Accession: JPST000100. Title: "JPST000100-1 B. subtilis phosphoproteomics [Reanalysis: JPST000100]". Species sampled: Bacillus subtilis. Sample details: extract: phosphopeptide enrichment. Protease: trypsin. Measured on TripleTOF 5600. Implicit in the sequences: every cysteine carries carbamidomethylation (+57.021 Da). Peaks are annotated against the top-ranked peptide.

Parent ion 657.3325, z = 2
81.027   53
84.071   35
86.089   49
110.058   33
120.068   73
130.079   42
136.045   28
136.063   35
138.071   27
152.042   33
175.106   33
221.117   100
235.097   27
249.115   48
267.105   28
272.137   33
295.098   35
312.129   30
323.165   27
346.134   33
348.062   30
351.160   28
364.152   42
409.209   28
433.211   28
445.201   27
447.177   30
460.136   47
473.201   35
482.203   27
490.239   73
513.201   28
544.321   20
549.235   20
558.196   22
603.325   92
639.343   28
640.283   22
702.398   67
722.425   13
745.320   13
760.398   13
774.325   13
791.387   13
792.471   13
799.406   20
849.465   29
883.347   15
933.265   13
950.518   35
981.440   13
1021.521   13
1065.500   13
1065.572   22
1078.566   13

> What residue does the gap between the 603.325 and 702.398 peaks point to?
The distance between the peaks is 99.073, which fits the residue mass of valine (V), 99.068.

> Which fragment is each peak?
* 272.137 = y_2-NH3
* 364.152 = b_3
* 433.211 = y_4
* 490.239 = y_5
* 603.325 = y_6
* 702.398 = y_7
* 849.465 = y_8
* 950.518 = y_9

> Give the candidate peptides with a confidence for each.
TFDTFVIGSGNR
Probability correct: 0.99
Other contenders: -

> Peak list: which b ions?
b3.

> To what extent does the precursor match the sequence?
The mass error is +7.1 ppm, as the calculated m/z is 657.3279.